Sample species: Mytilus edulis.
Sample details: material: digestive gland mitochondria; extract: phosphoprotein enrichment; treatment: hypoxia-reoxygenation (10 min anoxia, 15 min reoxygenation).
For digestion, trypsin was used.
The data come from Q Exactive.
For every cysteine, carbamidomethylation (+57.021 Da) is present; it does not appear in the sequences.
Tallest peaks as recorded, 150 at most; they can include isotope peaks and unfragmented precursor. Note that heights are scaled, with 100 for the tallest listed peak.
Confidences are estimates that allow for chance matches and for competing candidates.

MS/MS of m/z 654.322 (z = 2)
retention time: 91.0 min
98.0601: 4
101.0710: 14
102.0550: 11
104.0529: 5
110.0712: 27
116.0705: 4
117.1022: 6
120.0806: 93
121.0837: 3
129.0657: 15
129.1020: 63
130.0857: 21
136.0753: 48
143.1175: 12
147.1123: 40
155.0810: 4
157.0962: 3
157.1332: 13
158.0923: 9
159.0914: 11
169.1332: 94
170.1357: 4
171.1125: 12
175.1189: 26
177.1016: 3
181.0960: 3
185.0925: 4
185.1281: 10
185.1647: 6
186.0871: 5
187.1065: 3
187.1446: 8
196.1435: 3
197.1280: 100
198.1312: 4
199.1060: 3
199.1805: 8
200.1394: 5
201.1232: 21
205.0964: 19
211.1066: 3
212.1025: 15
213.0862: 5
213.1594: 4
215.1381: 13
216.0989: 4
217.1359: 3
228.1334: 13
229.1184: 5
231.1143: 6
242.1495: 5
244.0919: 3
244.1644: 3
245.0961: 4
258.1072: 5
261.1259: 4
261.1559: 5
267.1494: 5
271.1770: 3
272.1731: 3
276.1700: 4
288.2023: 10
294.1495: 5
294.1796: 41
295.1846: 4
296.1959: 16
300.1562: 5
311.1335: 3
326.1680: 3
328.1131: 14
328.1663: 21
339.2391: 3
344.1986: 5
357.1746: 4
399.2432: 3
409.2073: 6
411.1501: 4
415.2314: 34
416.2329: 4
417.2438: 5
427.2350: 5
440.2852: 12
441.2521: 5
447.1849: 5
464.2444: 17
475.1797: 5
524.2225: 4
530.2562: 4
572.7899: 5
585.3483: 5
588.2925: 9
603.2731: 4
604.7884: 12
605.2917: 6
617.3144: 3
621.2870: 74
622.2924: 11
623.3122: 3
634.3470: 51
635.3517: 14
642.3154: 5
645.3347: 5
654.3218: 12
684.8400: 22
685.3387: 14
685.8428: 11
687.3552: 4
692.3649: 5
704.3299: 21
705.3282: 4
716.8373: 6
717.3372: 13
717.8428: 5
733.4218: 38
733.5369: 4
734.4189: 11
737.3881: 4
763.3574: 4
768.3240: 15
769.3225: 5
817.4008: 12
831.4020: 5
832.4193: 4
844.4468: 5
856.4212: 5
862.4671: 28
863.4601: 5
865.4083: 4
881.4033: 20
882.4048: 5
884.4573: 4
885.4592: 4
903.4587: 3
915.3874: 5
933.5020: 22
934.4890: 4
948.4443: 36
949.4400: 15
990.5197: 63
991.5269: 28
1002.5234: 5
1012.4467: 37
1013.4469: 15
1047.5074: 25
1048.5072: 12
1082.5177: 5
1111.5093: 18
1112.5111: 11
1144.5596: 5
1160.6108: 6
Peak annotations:
104.0529 imm(M)
120.0806 imm(F)
121.0837 imm(F) iso1
129.1020 y1-H2O
130.0857 y1-NH3
147.1123 y1
169.1332 a2
170.1357 a2 iso1
197.1280 b2
198.1312 b2 iso1
276.1700 y2-H2O
294.1796 y2
295.1846 y2 iso1
296.1959 b3
328.1131 internal-PDD
328.1663 internal-PVM
344.1986 internal-VML
399.2432 a4
409.2073 y3
427.2350 b4
441.2521 internal-PVML
475.1797 internal-PDDF
572.7899 y10-CH4SO++
603.2731 y5-H2O
604.7884 y10++
605.2917 y10++ iso1
621.2870 y5
622.2924 y5 iso1
654.3218 p++
685.3387 internal-PVMLM(+15.99)P
687.3552 b6
768.3240 y6
769.3225 y6 iso1
881.4033 y7
882.4048 y7 iso1
948.4443 y8-CH4SO
949.4400 y8-CH4SO iso1
1012.4467 y8
1013.4469 y8 iso1
1111.5093 y9
1112.5111 y9 iso1
Top candidate: VPVMLM(+15.99)PDDFK (secure)
Bond coverage: 9 of 10
Organism: Mytilus edulis
Observed mass: 1306.629 Da